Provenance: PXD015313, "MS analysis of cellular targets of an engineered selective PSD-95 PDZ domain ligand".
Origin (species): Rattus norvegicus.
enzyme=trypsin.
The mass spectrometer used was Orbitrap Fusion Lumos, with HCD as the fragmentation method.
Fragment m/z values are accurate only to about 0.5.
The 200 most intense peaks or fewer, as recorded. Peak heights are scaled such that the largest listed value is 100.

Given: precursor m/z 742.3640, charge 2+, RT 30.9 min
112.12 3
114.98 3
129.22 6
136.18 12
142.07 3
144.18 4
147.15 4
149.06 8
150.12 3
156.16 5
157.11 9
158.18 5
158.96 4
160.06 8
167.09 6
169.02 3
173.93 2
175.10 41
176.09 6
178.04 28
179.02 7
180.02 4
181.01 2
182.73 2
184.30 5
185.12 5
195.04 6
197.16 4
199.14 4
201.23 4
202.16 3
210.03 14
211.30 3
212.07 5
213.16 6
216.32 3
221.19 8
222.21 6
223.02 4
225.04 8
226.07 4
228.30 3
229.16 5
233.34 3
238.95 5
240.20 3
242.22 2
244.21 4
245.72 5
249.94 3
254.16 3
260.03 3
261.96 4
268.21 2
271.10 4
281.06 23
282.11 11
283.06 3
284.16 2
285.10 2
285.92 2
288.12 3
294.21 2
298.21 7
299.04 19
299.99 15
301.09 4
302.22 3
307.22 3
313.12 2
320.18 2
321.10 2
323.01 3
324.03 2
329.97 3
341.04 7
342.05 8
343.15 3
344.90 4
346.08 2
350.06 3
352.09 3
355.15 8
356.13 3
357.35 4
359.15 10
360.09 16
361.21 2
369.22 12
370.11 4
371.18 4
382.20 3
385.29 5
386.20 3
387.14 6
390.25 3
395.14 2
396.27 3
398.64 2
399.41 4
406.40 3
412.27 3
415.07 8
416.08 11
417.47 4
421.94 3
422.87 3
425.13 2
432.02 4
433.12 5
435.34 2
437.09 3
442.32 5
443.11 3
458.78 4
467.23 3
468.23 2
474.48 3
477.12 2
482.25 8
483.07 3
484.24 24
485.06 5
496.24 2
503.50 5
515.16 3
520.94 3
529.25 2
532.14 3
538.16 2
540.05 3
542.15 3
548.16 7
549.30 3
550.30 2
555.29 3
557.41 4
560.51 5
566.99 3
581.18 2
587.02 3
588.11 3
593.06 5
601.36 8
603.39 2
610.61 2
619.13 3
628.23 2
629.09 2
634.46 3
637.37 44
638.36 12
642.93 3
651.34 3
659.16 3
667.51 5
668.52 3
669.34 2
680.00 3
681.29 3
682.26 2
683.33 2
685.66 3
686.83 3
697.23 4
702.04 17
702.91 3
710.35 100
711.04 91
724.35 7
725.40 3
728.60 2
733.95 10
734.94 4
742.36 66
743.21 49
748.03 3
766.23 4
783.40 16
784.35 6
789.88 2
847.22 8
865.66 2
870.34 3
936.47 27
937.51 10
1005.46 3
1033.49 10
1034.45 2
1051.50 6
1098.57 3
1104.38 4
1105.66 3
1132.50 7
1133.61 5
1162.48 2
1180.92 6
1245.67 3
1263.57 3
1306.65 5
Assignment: RM(+15.99)EDALDSYVIR (confident, 99%)
Mods: oxidation on M2
Formula: C62H102N18O22S
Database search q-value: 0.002
From protein: Propionyl-CoA carboxylase alpha chain, mitochondrial (Pcca, P14882)
Position in protein: 474-485
Measured neutral mass: 1482.713 Da
Stretches of unproven order: R1-E3, A5-D7, S8-V10
Matched peaks: y1+ at 175.10; y2+ at 288.12; y5+ at 637.37; y8+ at 936.47; y9+ at 1051.50; b4+ at 548.16; b7+ at 847.22; y1-H2O+ at 157.11; y3-H2O+ at 369.22; y9-H2O+ at 1033.49; b3-NH3+ at 416.08; b5-H2O+ at 601.36; immonium Y at 136.18; b4+ iso1 at 549.30; y5+ iso1 at 638.36; y8+ iso1 at 937.51